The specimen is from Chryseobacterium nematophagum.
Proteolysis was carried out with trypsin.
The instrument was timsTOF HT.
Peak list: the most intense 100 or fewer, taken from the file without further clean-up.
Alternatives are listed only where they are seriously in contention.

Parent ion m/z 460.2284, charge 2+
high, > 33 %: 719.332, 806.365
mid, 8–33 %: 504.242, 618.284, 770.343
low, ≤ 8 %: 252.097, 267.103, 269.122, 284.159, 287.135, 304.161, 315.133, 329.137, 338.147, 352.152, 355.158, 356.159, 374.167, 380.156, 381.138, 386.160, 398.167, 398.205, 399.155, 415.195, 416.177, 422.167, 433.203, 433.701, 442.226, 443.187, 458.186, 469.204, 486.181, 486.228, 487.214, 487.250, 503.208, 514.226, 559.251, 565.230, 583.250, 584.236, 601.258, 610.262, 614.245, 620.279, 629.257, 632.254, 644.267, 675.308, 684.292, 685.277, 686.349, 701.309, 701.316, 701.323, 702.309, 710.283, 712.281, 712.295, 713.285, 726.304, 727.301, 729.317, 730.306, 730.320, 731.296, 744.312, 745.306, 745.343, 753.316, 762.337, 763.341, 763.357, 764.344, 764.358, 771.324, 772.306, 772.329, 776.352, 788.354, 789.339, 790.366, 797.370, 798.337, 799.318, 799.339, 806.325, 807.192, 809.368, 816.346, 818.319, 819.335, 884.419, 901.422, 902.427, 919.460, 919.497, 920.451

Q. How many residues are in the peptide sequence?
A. Residues: 8.

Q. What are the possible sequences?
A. ISTNAEER (99%)

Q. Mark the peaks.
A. y2 (304.161); y3 (433.203); y4 (504.242); y5 (618.284); y6 (719.332); y7 (806.365); b5 (487.250); b7 (745.343); y2-NH3 (287.135); y3-H2O (415.195); y3-NH3 (416.177); y4-H2O (486.228); y4-NH3 (487.214); y5-NH3 (601.258); y6-H2O (701.323); y6-NH3 (702.309); y7-H2O (788.354); y7-NH3 (789.339); b3-H2O (284.159); b4-H2O (398.205); int(STNA) (374.167)

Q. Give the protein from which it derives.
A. Uncharacterized protein (D1631_15785, A0A3M7TIB7), residues 116 to 123; it is shared, with other genes numbering 1.

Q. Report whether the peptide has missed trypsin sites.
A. It has none.